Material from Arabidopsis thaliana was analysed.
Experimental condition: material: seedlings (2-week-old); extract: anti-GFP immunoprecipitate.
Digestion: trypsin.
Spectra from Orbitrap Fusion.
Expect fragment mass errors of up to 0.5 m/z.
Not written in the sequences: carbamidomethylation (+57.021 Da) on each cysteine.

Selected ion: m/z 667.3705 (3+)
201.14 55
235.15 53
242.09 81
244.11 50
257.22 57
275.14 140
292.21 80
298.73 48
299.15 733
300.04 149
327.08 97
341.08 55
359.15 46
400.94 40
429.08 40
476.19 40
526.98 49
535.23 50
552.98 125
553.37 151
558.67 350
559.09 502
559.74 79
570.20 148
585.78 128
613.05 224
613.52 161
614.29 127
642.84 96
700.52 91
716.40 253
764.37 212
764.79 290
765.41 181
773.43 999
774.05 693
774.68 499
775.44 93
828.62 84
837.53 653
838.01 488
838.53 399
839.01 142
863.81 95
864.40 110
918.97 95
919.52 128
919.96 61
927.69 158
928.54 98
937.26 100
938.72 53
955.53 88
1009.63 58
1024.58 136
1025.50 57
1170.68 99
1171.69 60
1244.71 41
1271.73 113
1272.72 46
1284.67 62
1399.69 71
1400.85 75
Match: YYKDFLSQGVRPSALKK 99%
PTMs: none; Formula: C93H146N24O25; Precursor mass error: +0.3 ppm; Cleavages seen: 9 of 16; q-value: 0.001
Peak annotations:
773.43  y(14)^2+
299.15  a(2)
837.53  y(15)^2+
559.09  y(15)^3+
716.40  y(13)^2+
927.69  b(16)^2+
570.20  b(4)
275.14  y(2)
585.78  y(11)^2+
919.52  y(16)^2+
1170.68  y(11)
327.08  b(2)
642.84  y(12)^2+
863.81  b(15)^2+
955.53  y(9)
828.62  y(15)-H2O^2+
1171.69  y(11) iso1
257.22  y(2)-H2O
359.15  b(5)^2+